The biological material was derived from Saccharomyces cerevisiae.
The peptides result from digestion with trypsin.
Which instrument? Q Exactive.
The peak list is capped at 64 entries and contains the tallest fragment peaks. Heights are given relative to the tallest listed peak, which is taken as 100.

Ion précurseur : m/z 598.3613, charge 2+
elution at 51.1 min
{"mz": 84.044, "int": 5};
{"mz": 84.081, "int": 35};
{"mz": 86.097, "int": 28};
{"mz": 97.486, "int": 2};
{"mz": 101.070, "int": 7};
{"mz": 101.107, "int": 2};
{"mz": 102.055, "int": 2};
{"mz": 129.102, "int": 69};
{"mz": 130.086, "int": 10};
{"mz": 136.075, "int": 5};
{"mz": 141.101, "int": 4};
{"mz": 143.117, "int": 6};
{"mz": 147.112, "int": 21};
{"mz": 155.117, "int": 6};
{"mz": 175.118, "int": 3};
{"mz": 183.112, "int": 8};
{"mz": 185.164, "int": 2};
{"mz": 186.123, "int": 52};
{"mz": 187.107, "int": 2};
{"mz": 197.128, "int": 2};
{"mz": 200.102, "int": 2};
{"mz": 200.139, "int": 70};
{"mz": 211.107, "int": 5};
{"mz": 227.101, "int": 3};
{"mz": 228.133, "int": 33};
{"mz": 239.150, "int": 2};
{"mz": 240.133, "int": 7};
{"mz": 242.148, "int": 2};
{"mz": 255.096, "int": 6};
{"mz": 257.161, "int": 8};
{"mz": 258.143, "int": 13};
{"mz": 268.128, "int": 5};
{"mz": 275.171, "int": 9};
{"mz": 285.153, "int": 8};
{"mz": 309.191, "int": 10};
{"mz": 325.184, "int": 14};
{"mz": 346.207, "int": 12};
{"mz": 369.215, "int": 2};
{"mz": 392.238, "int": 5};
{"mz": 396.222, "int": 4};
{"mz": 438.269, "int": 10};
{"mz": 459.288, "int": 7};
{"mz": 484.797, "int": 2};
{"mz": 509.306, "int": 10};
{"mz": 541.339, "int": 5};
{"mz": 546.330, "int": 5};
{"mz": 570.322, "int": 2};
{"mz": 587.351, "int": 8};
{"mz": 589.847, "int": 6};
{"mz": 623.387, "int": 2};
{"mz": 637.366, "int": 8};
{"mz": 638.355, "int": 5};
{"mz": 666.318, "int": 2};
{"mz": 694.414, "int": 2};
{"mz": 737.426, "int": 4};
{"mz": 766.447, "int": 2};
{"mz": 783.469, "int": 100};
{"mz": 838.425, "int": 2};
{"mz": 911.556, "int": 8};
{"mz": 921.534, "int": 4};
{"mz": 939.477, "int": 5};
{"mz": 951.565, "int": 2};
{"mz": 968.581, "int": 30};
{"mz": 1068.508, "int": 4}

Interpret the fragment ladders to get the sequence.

Given a precursor m/z of 598.3613 and a charge of 2+, the neutral mass equals 1194.708 Da.

y ladder, starting at 19.018 for water plus a proton, read from the C-terminus:
y1 147.112: +128.094 = K
y2 275.171: +128.059 = Q
y3 346.207: +71.036 = A
y4 459.288: +113.081 = L/I
y5 587.351: +128.063 = Q
y7 783.469: +196.118 = a gap that could be P + V
y8 911.556: +128.087 = K
y9 968.581: +57.025 = G
Intact peptide (MH+) less the final y ion: 227.13 = a gap that could be A + R, or L/I + N, or Q + V

b series, N-terminal residue first, counted from a proton (1.007):
b2 228.133: +227.126 = a gap that could be A + R, or L/I + N, or Q + V
b3 285.153: +57.020 = G
b 737.426: +452.273 = a gap, left open
b 921.534: +184.108 = a gap that could be A + L/I
MH+ minus water minus the last b ion: 256.17 = a gap that could be K + K, or K + Q

Result: [227.126]GK[196.118]QLAQK, incomplete where a mass is shown. L = Leu or Ile.

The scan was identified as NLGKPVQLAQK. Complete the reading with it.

NL accounts for the 227.126 gap (calc. 227.127).
PV accounts for the 196.118 gap (calc. 196.121).
The whole peptide comes to 1194.708 Da, against 1194.708 measured.

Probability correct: 99%
Assigned peaks: Imm-Q-NH3 (84.044), Imm-K-NH3 (84.081), Imm-L/I (86.097), Imm-Q (101.070), Imm-K (101.107), y1-H2O+ (129.102), y1-NH3+ (130.086), y1+ (147.112), int(GK) (186.123), int(PV) (197.128), int(AQ) (200.102), a2+ (200.139), b2-NH3+ (211.107), b2+ (228.133), int(QL) (242.148), a3+ (257.161), y2-NH3+ (258.143), b3-NH3+ (268.128), y2+ (275.171), b3+ (285.153), int(PVQ) (325.184), y3+ (346.207), b7++ (369.215), y7++ (392.238), b4-NH3+ (396.222), int(PVQL) (438.269), y4+ (459.288), y9++ (484.797), int(PVQLA) (509.306), y10++ (541.339), y5-NH3+ (570.322), y5+ (587.351), p-NH3++ (589.847), int(PVQLAQ) (637.366), b7+ (737.426), y7-NH3+ (766.447), y7+ (783.469), y8+ (911.556), b9+ (921.534), y9-NH3+ (951.565), y9+ (968.581)